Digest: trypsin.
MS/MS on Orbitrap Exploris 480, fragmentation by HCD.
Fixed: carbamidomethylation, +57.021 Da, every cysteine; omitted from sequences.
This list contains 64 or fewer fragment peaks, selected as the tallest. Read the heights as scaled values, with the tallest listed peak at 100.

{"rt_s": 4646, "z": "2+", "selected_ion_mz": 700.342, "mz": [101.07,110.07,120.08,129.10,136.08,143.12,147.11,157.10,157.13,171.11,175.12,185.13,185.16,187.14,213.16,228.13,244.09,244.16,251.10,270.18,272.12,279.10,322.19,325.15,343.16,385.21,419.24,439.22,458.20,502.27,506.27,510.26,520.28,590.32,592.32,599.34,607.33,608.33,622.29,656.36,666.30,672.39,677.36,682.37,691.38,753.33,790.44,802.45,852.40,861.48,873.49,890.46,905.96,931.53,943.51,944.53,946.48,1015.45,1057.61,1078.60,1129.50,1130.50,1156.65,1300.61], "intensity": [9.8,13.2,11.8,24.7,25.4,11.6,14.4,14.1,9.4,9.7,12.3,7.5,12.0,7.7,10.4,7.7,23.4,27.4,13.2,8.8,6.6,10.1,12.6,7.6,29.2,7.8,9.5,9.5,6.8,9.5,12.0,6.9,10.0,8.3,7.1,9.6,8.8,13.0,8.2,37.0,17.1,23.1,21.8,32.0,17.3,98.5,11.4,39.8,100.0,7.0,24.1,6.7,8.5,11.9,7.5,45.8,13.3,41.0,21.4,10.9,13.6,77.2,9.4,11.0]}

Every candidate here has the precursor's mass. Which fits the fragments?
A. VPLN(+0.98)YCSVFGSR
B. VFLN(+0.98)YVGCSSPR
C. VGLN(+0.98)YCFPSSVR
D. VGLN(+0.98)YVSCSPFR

VGLN(+0.98)YVSCSPFR, listed as D. Per candidate, the matched b and y ions number 2 for A, 2 for B, 9 for C and 13 for D.

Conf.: confident
Assignments: {"y_1+ +R": 175.12, "y_2+ +F": 322.19, "y_3+ +P": 419.24, "y_4+ +S": 506.27, "y_5+ +C": 666.30, "y_6+ +S": 753.33, "y_7+ +V": 852.40, "y_9+ +N(+0.98)Y": 1130.50, "y_10++ +L": 622.29, "y_11+ +G": 1300.61, "b_2+ +VG": 157.10, "b_3+ +L": 270.18, "b_4+ +N(+0.98)": 385.21, "a_2+": 129.10, "int. GL-CO": 143.12, "int. GL": 171.11, "int. N(+0.98)Y-CO": 251.10, "int. N(+0.98)Y": 279.10, "F immonium": 120.08, "Y immonium": 136.08}